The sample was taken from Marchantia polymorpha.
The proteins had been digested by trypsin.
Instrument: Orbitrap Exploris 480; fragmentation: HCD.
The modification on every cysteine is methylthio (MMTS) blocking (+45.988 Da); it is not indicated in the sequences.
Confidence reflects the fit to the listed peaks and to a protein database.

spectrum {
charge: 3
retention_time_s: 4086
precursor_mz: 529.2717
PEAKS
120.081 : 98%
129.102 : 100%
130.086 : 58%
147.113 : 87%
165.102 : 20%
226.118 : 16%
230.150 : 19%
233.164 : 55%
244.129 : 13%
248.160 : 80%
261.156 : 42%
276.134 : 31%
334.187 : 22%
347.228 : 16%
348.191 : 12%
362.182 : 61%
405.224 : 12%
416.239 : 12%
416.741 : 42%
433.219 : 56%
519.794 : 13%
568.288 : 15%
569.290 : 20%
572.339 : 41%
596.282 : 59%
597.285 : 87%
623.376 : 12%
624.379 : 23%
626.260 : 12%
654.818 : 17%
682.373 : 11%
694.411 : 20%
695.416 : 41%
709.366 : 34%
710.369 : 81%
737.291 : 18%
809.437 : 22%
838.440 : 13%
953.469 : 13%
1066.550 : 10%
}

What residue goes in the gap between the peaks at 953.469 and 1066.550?
For a gap of 113.081, the match is leucine or isoleucine (L/I), with residue mass 113.084.

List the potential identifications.
IFQMIDHEPTINK
Match probability: 0.99

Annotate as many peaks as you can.
ion	m/z
y1	147.113
y5	572.339
y7	838.440
y8	953.469
y9	1066.550
b2	261.156
y1-H2O	129.102
y1-NH3	130.086
y2-NH3	244.129
b11-NH3++	654.818
a2	233.164
immonium F	120.081

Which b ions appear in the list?
b2.

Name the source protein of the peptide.
Uncharacterized protein (Mp_3g11830, A0AAF6AZU5), residues 383 to 395; the same sequence is also encoded elsewhere (other genes: 1).

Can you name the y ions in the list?
y1, y5, y7, y8 and y9.